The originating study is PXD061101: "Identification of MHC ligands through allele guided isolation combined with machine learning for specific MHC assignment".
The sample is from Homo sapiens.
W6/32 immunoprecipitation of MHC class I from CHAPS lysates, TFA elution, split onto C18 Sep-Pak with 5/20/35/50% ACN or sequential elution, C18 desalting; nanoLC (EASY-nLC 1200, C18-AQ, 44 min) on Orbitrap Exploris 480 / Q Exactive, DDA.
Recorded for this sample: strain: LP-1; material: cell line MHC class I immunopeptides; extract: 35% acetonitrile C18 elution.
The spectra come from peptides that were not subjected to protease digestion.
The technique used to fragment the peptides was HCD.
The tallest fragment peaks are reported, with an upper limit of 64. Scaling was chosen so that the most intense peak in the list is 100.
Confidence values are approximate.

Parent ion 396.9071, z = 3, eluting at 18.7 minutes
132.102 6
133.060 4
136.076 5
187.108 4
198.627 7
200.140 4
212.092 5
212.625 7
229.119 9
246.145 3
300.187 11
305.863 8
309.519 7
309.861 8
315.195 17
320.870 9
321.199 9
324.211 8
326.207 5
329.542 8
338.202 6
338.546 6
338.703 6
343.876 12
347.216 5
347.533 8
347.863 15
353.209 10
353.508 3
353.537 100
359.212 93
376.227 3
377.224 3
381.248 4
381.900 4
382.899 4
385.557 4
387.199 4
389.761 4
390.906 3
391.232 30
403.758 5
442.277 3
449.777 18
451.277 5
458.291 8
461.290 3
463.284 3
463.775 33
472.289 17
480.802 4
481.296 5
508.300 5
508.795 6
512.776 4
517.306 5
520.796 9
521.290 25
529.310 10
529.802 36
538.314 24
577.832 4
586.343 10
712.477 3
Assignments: 132.102 = y1; 212.625 = b3 2+; 229.119 = y2-NH3; 246.145 = y2; 338.703 = b5-NH3 2+; 347.216 = b5 2+; 390.906 = p-H2O 3+; 391.232 = p-NH3 3+; 403.758 = b6 2+; 461.290 = y7 2+; 463.284 = b7-H2O 2+; 463.775 = b7-NH3 2+; 472.289 = b7 2+; 520.796 = b8-NH3 2+; 529.310 = b8 2+
Leading candidate: [-17.0265]-QRRLRIHNL
Est. probability: 0.99
Modifications: cyclisation to pyroglutamate on the N-terminus
Molecular formula: C51H89N21O12
Calculated mass: 1187.7000 Da
Error: -0.4 ppm
Intensity explained: 21%
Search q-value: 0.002
Observed mass: 1187.699 Da
Stretches of unproven order: Q1-R2, L4-R5